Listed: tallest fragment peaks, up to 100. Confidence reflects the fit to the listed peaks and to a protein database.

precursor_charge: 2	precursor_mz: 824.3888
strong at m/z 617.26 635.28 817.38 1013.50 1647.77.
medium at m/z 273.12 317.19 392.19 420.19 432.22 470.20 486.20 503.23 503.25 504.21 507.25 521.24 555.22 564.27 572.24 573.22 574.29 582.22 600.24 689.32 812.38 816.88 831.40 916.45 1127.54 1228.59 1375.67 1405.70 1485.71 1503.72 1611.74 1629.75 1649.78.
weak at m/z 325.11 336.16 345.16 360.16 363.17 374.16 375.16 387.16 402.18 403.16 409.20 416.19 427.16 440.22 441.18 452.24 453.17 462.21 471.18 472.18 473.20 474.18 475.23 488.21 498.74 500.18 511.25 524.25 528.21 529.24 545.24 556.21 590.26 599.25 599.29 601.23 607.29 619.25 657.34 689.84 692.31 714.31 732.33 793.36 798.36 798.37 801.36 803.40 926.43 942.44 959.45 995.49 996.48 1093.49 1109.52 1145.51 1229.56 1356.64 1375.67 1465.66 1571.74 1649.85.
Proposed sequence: SGQFTNPVQDAADAAR (99%)
Mods: none
Chemical formula: C68H106N22O26
Theoretical neutral mass: 1646.7649 Da
Intensity explained: 70%
Source protein: Sec-independent protein translocase protein TatB (tatB, B8GX56)
Residues: 72-87
Observed mass: 1646.763 Da
Residues the ladder does not order: S1-G2, A14-R16
What each peak is: {"y10": 1013.50, "prec": 1647.77, "b6": 635.28, "b6-H2O": 617.26, "y8": 817.38, "y7": 689.32, "y11": 1127.54, "y6": 574.29, "b5": 521.24, "y12": 1228.59, "b4": 420.19, "b3": 273.12, "b5-H2O": 503.23, "y4": 432.22, "y13": 1375.67, "b8": 831.40, "y5": 503.25, "a4": 392.19, "y10++": 507.25, "y11++": 564.27, "y9": 916.45, "y14-H2O": 1485.71, "y3": 317.19, "b5-NH3": 504.21, "y14": 1503.72, "b9": 959.45, "int FTN": 363.17, "b7": 732.33, "y11-H2O": 1109.52, "y10-H2O": 995.49, "b4-H2O": 402.18, "b11": 1145.51, "y10-NH3": 996.48, "b9-NH3": 942.44, "y10-NH3++": 498.74, "a8": 803.40, "b7-H2O": 714.31, "b4-NH3": 403.16, "y8++": 409.20, "int PVQDA": 511.25, "int FTN-H2O": 345.16, "int PVQD": 440.22}

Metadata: Sample origin: Caulobacter vibrioides NA1000. Recorded for this sample: strain: NA1000; material: whole cells. Protease: trypsin. Recorded on timsTOF Pro.